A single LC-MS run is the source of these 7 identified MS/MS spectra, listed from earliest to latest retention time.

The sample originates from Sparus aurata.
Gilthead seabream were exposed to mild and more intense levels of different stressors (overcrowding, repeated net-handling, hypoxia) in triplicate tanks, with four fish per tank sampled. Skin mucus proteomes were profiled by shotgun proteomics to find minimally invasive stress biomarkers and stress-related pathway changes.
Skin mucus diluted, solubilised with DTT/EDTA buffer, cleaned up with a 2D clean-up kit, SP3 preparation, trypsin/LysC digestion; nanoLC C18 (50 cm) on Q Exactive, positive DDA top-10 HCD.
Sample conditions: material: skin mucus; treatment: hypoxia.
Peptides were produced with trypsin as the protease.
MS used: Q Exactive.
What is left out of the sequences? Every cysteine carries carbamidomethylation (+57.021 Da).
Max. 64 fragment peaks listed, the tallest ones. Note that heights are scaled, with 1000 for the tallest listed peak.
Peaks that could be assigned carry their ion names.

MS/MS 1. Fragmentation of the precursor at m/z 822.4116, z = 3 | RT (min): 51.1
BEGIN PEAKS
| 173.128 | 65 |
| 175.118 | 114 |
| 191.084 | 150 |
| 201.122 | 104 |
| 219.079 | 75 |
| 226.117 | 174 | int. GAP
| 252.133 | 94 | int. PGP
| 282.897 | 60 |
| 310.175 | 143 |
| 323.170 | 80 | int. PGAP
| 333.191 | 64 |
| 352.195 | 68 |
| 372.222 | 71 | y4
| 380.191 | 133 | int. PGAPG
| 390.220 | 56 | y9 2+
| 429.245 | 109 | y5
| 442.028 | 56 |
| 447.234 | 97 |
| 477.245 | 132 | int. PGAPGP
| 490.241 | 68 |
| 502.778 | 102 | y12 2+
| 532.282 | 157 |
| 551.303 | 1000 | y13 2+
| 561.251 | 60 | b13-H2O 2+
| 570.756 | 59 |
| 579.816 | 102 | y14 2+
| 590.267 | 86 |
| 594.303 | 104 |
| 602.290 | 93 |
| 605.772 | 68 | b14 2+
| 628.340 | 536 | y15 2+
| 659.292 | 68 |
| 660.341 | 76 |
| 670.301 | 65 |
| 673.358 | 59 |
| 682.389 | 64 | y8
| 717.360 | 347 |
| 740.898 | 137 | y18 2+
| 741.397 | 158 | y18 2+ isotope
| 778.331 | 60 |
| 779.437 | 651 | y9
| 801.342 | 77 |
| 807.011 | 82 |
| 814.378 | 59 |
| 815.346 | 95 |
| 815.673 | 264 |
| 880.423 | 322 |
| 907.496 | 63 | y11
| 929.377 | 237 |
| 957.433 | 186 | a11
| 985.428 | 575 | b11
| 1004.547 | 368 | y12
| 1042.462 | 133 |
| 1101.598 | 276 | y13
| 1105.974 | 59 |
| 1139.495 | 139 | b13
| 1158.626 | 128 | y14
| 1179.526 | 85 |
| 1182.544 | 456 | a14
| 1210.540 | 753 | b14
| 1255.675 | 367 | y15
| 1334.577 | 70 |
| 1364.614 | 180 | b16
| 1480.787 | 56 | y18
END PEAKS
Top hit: GDRGETGPSGAPGAPGPPGAPGPVGPAGK
P(correct): 0.90

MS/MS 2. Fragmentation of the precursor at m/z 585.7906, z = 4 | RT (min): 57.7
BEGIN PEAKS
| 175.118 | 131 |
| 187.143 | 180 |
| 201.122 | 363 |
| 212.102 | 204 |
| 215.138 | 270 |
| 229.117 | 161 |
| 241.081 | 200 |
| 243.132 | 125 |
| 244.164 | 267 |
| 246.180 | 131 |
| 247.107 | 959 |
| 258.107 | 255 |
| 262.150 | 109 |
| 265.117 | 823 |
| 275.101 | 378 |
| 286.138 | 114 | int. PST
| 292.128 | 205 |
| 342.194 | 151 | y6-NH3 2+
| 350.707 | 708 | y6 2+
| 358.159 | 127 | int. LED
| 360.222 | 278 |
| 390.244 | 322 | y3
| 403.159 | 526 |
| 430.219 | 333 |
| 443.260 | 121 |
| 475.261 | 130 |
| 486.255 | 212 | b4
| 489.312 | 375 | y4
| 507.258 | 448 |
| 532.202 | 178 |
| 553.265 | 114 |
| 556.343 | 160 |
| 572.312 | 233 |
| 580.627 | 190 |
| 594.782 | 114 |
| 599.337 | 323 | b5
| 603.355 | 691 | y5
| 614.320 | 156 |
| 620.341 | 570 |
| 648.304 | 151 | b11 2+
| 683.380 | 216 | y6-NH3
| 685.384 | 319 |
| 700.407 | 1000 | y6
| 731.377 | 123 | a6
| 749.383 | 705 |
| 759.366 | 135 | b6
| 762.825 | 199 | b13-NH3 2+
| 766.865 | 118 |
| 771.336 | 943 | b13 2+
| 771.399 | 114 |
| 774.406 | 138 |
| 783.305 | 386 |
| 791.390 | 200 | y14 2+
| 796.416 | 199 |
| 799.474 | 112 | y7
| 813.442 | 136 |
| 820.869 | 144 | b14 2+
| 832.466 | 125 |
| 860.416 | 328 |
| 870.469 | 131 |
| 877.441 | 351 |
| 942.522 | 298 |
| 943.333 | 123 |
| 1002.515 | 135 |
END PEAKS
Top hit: KLEDICPSTHNMDVPNVSRK
P(correct): 0.90
Probable co-eluting peptide: EYQELM[Oxidation]NVK, charge 2, m/z 585.28; its peaks: y2 246.180, y3 360.222, y4 507.258, y5 620.341, y6 749.383, y7 877.441

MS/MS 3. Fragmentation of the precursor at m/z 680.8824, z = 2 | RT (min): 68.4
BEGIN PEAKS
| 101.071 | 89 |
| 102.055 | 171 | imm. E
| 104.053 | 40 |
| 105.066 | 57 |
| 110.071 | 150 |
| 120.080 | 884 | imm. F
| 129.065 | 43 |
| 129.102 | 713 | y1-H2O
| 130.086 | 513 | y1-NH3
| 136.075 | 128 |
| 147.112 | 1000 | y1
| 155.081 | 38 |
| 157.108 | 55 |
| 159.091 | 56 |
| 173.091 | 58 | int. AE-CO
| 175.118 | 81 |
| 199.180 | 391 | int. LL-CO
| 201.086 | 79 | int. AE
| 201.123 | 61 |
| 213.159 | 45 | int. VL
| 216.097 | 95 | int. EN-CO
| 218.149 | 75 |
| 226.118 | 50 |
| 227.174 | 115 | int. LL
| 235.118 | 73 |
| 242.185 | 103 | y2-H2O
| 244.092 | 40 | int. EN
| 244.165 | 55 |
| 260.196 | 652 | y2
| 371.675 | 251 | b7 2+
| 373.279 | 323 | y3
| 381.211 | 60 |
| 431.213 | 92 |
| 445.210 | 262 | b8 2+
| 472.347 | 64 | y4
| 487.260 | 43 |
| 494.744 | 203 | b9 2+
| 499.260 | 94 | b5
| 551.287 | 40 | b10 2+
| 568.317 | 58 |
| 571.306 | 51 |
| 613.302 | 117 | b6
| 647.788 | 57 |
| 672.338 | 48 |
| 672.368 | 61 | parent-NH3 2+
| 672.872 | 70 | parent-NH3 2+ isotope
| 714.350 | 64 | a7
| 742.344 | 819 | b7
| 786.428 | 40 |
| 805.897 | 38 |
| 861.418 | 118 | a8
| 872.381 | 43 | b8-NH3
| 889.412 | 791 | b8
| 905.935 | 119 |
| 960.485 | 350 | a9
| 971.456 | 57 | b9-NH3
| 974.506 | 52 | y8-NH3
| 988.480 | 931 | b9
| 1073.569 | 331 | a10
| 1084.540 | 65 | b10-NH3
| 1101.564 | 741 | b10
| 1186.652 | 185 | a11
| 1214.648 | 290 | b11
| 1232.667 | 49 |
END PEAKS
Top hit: RAAAENEFVLLK
P(correct): 0.99

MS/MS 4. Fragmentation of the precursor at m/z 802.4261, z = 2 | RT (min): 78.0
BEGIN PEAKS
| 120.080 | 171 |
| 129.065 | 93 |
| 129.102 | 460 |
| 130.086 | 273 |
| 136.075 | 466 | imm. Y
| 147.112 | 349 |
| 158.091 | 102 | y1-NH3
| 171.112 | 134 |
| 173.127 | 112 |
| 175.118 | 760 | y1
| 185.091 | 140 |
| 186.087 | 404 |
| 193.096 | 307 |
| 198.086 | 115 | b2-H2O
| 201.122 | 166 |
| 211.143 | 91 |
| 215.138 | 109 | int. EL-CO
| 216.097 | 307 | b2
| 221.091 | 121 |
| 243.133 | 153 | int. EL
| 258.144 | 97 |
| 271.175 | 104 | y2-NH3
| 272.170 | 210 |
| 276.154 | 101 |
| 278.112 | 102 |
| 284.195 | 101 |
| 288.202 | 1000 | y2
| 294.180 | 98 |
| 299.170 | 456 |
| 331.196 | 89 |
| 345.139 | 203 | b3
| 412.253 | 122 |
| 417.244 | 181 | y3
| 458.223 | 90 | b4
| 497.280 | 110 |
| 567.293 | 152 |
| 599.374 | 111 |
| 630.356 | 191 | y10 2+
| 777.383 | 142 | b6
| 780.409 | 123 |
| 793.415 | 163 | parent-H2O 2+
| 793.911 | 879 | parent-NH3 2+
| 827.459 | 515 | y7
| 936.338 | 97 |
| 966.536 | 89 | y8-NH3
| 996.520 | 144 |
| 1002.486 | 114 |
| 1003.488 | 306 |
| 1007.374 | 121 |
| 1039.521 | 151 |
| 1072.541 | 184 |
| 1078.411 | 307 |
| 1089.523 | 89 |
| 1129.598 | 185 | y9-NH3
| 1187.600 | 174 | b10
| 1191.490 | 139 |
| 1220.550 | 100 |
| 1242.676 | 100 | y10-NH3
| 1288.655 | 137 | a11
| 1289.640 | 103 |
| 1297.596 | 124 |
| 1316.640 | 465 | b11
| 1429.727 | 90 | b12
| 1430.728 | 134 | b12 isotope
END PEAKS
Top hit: NTELYRPALEELR
P(correct): 0.99

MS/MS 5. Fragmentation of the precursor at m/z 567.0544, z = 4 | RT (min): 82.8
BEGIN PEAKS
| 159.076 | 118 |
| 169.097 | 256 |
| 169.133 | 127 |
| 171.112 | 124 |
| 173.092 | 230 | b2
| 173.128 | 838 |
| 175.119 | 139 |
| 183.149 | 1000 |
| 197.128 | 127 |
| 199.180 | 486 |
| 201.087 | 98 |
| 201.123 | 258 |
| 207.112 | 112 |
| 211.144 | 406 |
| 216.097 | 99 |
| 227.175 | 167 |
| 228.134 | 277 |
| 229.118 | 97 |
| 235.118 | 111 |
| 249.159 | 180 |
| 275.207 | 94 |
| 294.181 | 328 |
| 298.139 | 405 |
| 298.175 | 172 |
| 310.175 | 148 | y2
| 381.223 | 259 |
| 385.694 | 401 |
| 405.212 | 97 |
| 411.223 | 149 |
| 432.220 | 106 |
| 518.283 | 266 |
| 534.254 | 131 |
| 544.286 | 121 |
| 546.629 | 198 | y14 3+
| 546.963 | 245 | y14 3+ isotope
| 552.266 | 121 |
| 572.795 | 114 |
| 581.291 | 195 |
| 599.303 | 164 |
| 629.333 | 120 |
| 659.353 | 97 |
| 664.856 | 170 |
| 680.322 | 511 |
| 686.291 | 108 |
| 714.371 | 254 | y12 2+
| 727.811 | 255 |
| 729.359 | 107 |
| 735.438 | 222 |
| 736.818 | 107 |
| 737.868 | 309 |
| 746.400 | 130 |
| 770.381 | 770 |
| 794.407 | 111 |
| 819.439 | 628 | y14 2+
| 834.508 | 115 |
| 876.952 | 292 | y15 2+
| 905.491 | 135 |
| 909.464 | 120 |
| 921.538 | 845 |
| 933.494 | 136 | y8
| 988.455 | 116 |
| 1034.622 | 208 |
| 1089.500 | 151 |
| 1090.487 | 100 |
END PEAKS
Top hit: ATGGIIDPINSHRVPNEIAYK
P(correct): 0.90
Probable co-eluting peptide: SLPAEITSMPEYPHK, charge 3, m/z 567.28; its peaks: b2 201.123, b3 298.175, y3 381.223, y4 544.286, y6 770.381, y8 988.455, y9 1089.500

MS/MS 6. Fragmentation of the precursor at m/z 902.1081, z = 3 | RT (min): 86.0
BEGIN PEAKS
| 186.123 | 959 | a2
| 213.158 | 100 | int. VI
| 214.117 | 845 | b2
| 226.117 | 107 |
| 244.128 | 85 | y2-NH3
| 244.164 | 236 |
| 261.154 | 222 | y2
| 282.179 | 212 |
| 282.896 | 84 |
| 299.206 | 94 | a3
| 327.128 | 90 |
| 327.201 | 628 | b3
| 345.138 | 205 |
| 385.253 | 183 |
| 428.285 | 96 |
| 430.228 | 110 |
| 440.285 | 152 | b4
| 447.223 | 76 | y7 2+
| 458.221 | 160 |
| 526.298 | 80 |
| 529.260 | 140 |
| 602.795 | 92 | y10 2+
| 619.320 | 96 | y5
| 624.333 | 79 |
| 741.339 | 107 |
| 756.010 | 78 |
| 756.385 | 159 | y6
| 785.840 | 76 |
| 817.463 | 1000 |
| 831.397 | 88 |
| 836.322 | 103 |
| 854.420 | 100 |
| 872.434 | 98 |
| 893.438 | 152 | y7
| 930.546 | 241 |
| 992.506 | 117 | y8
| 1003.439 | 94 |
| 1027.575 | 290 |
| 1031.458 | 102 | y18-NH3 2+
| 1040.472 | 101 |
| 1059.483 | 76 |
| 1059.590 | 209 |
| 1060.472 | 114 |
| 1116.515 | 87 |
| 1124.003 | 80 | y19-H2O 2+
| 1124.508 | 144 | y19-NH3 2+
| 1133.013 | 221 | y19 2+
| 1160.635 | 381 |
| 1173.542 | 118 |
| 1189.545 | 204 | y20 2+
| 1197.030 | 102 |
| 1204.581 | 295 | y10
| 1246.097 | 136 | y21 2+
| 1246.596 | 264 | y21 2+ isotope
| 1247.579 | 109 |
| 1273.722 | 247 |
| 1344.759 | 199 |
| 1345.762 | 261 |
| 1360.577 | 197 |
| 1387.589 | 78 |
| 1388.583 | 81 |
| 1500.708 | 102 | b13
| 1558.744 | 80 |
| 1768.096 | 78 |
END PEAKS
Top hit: NVIIWGNHSSTQYPDVHHCVVNK
P(correct): 0.90

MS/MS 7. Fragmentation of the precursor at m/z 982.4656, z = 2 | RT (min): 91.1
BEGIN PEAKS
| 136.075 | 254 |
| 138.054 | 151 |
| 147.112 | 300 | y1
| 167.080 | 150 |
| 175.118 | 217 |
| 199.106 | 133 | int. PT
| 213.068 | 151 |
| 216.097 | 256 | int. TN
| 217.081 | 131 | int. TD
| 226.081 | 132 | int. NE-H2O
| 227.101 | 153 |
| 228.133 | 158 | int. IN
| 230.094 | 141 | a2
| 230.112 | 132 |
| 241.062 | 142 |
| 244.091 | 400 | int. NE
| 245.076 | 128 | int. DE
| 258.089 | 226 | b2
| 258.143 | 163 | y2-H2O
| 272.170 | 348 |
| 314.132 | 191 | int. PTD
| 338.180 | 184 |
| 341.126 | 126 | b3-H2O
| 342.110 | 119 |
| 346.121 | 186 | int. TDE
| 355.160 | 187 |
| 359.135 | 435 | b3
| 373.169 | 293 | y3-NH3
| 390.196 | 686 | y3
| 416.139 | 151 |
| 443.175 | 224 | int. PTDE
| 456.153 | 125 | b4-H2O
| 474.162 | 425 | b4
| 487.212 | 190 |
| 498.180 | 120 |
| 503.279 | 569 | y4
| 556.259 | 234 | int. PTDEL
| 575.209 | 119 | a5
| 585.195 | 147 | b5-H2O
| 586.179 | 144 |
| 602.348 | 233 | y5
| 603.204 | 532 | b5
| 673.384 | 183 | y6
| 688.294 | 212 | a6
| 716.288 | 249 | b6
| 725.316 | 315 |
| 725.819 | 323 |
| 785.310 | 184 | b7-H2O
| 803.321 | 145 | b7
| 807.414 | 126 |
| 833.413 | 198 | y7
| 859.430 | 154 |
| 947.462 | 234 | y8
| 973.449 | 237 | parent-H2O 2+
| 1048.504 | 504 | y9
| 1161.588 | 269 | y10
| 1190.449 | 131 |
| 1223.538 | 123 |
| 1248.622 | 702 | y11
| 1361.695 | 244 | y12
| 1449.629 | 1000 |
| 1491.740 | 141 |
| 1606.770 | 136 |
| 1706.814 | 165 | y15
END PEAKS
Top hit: CPTDELSLTNCAVINEK
P(correct): 0.90